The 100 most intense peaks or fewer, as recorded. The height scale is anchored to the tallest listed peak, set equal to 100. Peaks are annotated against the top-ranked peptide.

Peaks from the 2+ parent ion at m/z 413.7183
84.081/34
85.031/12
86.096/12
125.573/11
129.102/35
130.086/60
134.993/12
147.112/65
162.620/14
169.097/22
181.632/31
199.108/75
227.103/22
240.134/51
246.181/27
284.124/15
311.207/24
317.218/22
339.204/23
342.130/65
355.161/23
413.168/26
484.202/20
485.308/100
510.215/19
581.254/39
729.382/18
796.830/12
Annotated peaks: 147.112: y1 +K, 246.181: y2 +V, 317.218: y3 +A, 485.308: y5 +PA, 729.382: y7 +ED, 227.103: b2 +PE, 342.130: b3 +D, 510.215: b5 +PA, 581.254: b6 +A, 129.102: y1-H2O, 130.086: y1-NH3, 199.108: a2, 169.097: internal PA, 240.134: internal PAA, 284.124: internal DPA, 339.204: internal PAAV, 355.161: internal DPAA, 413.168: internal EDPA, 84.081: Imm-K-NH3
Potential peptides:
* PEDPAAVK: 99%
Formula: C36H59N9O13
Precursor mass error: -1.4 ppm
Bonds covered: 6 of 7
Observed mass: 825.422 Da
Stretches of unproven order: P4-A5

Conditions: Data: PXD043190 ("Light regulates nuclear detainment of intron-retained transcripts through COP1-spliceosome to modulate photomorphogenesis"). Origin (species): Arabidopsis thaliana. Experimental condition: genotype: DCS3 overexpression (HA tag); treatment: immunoprecipitation bait DCS3 (HA tag). Digest: trypsin. The fragmentation method was HCD, and the measurements were made on Orbitrap Fusion.